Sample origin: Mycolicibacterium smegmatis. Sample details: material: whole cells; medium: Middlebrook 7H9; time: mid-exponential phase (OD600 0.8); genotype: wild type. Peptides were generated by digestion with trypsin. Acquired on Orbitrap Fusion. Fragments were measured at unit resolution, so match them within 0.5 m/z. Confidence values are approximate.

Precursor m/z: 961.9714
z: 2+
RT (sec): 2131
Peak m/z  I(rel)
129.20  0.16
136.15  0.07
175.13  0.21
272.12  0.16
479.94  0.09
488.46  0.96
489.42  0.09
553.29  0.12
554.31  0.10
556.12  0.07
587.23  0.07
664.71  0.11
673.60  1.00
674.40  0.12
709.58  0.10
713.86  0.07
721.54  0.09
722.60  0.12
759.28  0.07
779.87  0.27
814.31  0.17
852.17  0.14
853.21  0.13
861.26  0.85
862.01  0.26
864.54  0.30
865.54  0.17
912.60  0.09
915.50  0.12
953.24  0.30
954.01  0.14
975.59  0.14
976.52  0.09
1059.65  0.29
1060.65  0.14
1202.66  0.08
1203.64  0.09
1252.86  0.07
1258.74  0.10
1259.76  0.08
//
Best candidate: SDYPDGVVDHERPLAPR (0.99)
Calculated mass: 1921.9282 Da
Backbone bonds with an ion: 7 of 16
Precursor neutral mass: 1921.928 Da
Fragment ions: 136.15 imm. Y; 175.13 y1 or a2; 272.12 y2; 488.46 y8²⁺; 553.29 y5; 673.60 y12²⁺; 709.58 y6; 779.87 y14²⁺; 852.17 y15-H2O²⁺; 861.26 y15²⁺; 953.24 precursor-H2O²⁺; 975.59 y8; 976.52 y8 isotope